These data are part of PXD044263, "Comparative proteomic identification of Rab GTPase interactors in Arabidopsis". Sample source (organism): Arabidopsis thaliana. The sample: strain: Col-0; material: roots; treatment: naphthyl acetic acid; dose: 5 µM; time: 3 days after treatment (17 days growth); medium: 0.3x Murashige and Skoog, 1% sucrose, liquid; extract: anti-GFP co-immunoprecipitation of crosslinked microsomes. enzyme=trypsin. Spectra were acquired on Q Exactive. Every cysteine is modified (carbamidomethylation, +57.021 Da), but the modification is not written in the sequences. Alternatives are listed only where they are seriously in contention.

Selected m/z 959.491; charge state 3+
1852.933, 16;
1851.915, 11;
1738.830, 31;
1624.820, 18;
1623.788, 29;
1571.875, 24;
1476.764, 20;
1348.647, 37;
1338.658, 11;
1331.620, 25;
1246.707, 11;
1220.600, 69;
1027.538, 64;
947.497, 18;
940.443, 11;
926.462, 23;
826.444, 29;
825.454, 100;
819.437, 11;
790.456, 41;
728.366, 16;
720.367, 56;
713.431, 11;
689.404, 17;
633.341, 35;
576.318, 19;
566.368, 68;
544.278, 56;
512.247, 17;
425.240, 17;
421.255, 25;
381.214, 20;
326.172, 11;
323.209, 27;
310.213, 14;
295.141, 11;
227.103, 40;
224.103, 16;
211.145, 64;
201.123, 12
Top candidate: VTPLVDDSVVIDFKQGSEQVSPDFVR
Estimated probability: 90%
Modified residues: none
Elemental formula: C128H202N32O43
Matched intensity: 40%
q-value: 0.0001
Labelled peaks: {"1220.600": "y11", "720.367": "y6", "1348.647": "y12", "633.341": "y5", "1738.830": "y15", "1623.788": "y14", "421.255": "y3", "1331.620": "y12-NH3", "926.462": "y16²⁺", "1476.764": "y13", "947.497": "y8", "425.240": "int PLVD", "1852.933": "y16 iso1", "310.213": "int PLV", "201.123": "b2", "819.437": "y7", "1338.658": "y24²⁺", "1851.915": "y16"}